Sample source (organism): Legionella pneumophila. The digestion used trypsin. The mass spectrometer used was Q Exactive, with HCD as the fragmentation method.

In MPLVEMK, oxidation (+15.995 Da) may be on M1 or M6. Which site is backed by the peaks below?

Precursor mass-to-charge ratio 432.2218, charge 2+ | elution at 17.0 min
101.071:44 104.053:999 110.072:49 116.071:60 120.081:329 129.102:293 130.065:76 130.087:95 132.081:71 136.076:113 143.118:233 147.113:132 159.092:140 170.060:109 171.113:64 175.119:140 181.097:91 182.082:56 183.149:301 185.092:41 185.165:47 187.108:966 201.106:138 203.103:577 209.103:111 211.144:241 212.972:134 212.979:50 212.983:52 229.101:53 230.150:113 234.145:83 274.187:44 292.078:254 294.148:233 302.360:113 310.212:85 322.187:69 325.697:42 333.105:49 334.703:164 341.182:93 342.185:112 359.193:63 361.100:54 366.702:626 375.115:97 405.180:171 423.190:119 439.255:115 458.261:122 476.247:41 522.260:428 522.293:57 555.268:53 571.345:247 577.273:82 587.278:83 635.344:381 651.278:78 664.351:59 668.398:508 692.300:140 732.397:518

Placement on M6 fits y(6) 2+ at 366.702, y(4) at 522.260 and y(6) at 732.397; placement on M1 does not. The modification is on M6: MPLVEM(ox)K.

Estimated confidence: firm, 99%
Marked peaks: 104.05: immonium M, 129.10: y(1)-H2O, 130.09: y(1)-NH3, 147.11: y(1), 201.11: a(2), 229.10: b(2), 230.15: y(2)-CH4SO, 294.15: y(2), 310.21: int PLV, 334.70: y(6)-CH4SO 2+, 342.19: b(3), 359.19: y(3)-CH4SO, 366.70: y(6) 2+, 405.18: y(3)-H2O, 423.19: y(3), 439.26: int PLVE, 458.26: y(4)-CH4SO, 522.26: y(4), 571.35: y(5)-CH4SO, 635.34: y(5), 668.40: y(6)-CH4SO, 732.40: y(6)